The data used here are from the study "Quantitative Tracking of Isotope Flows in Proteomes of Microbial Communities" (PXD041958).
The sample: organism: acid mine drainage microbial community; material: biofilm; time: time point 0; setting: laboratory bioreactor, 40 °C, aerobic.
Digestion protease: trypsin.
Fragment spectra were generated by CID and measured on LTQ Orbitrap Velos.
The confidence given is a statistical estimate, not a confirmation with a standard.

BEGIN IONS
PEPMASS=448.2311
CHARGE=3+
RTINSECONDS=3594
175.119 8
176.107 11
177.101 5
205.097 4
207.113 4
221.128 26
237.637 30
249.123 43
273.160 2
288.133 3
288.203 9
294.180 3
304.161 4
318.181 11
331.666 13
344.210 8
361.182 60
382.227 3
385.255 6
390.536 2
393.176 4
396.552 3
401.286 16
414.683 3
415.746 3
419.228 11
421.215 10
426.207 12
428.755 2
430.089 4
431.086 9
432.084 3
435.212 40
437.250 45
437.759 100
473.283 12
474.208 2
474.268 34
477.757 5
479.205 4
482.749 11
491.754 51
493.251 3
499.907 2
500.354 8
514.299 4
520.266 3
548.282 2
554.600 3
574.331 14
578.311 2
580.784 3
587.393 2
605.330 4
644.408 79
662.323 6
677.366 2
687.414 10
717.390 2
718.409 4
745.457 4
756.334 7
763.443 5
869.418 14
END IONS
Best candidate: TLHMDTGIIGER
Assignment confidence: very likely, 90%
Calculated monoisotopic mass: 1341.6711 Da
Error: +0.3 ppm
Matched intensity: 34%
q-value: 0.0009
Precursor neutral mass: 1341.671 Da
Assignments:
175.12 y1
237.64 y4(2+)
294.18 y5(2+)
304.16 y2
361.18 y3
426.21 b8-18(2+)
435.21 b8(2+)
474.27 y4
482.75 b9-18(2+)
491.75 b9(2+)
520.27 b10(2+)
756.33 b7
869.42 b8